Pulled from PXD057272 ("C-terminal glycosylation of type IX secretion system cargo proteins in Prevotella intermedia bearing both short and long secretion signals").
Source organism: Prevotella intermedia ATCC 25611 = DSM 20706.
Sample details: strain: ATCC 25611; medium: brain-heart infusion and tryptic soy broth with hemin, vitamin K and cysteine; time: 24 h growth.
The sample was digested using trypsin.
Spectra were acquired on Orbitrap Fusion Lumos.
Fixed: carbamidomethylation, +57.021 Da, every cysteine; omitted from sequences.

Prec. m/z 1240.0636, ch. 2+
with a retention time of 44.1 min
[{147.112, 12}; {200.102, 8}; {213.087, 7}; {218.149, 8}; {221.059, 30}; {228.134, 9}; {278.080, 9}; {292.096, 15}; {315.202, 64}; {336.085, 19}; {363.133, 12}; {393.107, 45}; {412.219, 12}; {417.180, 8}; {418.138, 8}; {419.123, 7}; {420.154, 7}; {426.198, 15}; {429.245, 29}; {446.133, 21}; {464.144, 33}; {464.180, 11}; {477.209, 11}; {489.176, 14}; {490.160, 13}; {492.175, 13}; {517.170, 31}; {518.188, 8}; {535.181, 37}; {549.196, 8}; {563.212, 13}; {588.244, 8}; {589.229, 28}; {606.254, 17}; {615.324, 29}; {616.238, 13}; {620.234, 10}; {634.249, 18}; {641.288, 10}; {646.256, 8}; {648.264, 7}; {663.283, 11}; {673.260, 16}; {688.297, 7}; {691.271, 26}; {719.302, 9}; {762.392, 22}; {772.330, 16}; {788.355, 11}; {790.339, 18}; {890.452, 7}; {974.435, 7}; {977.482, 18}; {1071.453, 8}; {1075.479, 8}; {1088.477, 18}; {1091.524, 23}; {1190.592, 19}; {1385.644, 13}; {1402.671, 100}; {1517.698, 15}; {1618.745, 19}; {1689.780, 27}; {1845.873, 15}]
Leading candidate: AAGM[Dioxidation]GDVGVATDPDVNSQFWNPAK
Confidence in the match: probable, 90%
Mods: dioxidation on M4 | Chemical formula: C106H159N29O38S | Theoretical neutral mass: 2478.1122 Da | Precursor mass error: +0.2 ppm | Cleavages seen: 20 of 23 | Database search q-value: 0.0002 | Precursor neutral mass: 2478.113 Da | Residues the ladder does not order: A1-G3, P13-D14
Matched peaks:
[{147.112, 12} (y1); {200.102, 8} (b3); {213.087, 7} (internal DP); {218.149, 8} (y2); {221.059, 30} (internal GM[Dioxidation]); {228.134, 9} (internal GVA); {278.080, 9} (internal GM[Dioxidation]G); {292.096, 15} (internal AGM[Dioxidation]); {315.202, 64} (y3); {336.085, 19} (internal M[Dioxidation]GD); {363.133, 12} (b4); {393.107, 45} (internal GM[Dioxidation]GD); {412.219, 12} (y4-17); {417.180, 8} (?); {418.138, 8} (?); {419.123, 7} (?); {420.154, 7} (b5); {426.198, 15} (internal PDVN); {429.245, 29} (y4); {446.133, 21} (?); {464.144, 33} (?); {464.180, 11} (?); {477.209, 11} (internal NSQF); {489.176, 14} (?); {490.160, 13} (?); {492.175, 13} (?); {517.170, 31} (b6-18); {518.188, 8} (?); {535.181, 37} (b6); {549.196, 8} (?); {563.212, 13} (?); {588.244, 8} (?); {589.229, 28} (?); {606.254, 17} (a7); {615.324, 29} (y5); {616.238, 13} (b7-18); {620.234, 10} (?); {634.249, 18} (b7); {641.288, 10} (internal PDVNSQ); {646.256, 8} (?); {648.264, 7} (?); {663.283, 11} (?); {673.260, 16} (b8-18); {688.297, 7} (?); {691.271, 26} (b8); {719.302, 9} (?); {762.392, 22} (y6); {772.330, 16} (b9-18); {788.355, 11} (?); {790.339, 18} (b9); {890.452, 7} (y7); {974.435, 7} (?); {977.482, 18} (y8); {1071.453, 8} (?); {1075.479, 8} (?); {1088.477, 18} (?); {1091.524, 23} (y9); {1190.592, 19} (y10); {1385.644, 13} (y12-17); {1402.671, 100} (y12); {1517.698, 15} (y13); {1618.745, 19} (y14); {1689.780, 27} (y15); {1845.873, 15} (y17)]